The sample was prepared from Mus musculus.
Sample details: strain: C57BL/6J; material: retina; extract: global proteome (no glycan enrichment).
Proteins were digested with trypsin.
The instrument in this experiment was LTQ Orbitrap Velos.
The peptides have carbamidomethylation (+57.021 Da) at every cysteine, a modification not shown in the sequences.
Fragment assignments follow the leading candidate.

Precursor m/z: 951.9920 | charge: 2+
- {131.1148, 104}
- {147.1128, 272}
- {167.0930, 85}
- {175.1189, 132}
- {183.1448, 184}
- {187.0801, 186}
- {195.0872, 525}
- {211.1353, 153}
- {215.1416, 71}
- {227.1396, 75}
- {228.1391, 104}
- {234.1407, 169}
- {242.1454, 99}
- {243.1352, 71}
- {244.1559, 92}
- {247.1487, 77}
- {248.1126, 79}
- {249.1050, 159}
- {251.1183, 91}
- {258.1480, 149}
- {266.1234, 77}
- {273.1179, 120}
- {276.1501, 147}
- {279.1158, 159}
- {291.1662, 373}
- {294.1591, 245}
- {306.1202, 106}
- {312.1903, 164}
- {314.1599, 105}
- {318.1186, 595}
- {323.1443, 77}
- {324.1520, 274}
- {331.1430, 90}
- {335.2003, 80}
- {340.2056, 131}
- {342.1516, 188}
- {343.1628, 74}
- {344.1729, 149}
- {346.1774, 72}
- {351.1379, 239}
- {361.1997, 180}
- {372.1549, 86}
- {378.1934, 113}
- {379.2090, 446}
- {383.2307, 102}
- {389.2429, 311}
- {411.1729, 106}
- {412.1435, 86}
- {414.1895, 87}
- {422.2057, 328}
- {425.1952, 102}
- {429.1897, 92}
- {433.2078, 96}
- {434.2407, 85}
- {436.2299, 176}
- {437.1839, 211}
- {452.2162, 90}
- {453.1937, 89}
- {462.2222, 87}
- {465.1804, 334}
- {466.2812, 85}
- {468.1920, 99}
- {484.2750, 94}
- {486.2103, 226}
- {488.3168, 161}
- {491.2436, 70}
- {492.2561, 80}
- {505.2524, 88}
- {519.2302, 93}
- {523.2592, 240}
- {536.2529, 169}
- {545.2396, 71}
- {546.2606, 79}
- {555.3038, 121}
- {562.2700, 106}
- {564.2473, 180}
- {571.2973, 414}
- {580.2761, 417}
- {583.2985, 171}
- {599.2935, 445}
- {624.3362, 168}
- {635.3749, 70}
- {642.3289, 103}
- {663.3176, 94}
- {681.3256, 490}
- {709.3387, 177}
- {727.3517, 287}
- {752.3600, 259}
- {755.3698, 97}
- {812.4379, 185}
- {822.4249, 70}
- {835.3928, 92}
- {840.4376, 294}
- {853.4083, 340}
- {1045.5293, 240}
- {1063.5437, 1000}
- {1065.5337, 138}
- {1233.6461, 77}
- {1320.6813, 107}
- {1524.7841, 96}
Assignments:
- y(11)+, 1063.5437
- y(7)+, 681.3256
- b(3)+, 379.2090
- y(6)+, 580.2761
- y(3)+, 291.1662
- y(9)+, 853.4083
- y(4)+, 422.2057
- b(8)+, 840.4376
- b(7)+, 727.3517
- y(1)+, 147.1128
- y(8)+, 752.3600
- y(5)+, 523.2592
- y(11)-H2O+, 1045.5293
- a(8)+, 812.4379
- b(3)-H2O+, 361.1997
- b(7)-H2O+, 709.3387
- b(4)+, 436.2299
- b(5)+, 583.2985
- internal PIT, 312.1903
- a(5)+, 555.3038
- y(14)+, 1320.6813
- y(6)-H2O+, 562.2700
- internal PITA, 383.2307
- y(16)+, 1524.7841
- y(7)-H2O+, 663.3176
- internal PITAT, 484.2750
- internal HGFS, 429.1897
- y(9)-H2O+, 835.3928
- internal QHG, 323.1443
- y(13)+, 1233.6461
- b(8)-H2O+, 822.4249
Ranked matches: {"IQHGFSGIPITATGTMGSK": "99%"}
Elemental formula: C83H135N23O26S
Calculated monoisotopic mass: 1901.9669 Da
Share of listed intensity explained: 41%
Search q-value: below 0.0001
Observed mass: 1901.969 Da
Order not shown by the fragments: I1-H3, P9-I10, G17-S18